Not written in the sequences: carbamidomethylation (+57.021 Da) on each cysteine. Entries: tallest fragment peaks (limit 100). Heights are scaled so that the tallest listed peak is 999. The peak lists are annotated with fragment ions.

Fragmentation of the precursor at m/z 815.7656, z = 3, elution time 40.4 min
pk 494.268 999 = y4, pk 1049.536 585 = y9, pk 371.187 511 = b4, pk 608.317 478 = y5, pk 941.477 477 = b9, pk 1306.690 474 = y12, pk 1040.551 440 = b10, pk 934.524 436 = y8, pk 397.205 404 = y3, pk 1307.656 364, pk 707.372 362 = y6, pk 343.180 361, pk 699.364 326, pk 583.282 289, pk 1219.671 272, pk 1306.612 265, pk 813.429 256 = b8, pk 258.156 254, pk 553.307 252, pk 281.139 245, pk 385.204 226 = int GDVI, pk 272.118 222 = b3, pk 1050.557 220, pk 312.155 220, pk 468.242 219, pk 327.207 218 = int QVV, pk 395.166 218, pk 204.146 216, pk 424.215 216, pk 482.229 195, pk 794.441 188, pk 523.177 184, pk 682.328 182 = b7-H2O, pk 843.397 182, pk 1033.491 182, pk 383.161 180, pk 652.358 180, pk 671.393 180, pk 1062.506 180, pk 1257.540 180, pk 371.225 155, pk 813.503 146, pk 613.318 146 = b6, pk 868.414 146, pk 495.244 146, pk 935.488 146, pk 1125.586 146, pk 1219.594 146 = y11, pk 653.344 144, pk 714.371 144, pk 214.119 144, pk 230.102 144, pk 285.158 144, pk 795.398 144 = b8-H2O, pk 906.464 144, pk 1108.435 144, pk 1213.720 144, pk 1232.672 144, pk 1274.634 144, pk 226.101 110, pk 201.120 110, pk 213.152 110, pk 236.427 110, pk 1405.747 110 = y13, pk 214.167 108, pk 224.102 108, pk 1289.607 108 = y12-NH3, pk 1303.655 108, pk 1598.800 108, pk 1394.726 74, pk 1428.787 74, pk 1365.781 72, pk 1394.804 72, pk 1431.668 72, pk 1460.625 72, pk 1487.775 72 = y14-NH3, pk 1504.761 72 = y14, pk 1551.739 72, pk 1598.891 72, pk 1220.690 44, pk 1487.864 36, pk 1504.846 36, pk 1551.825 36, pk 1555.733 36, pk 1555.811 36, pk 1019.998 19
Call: VGDVIESIQVVSGLDNLVNPSYK
Confidence: 99%
Mods: none | Elemental formula: C108H177N27O37 | Explained intensity: 42% | Species: Corchorus olitorius

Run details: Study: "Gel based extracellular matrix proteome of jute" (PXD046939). Species sampled: Corchorus olitorius. The study builds a reference extracellular matrix (cell wall) proteome of jute seedlings, the stem-rot-susceptible cultivar O-4. The ECM fraction was purified by mechanical disruption and CaCl2 extraction, checked for purity against crude extract and supernatants on 1-D gels, and gel bands of the enriched fraction were identified by LC-MS/MS in three biological replicates. The sample: strain: O-4; material: seedling. The digest was prepared with trypsin. Mass spectrometer used: TripleTOF 6600.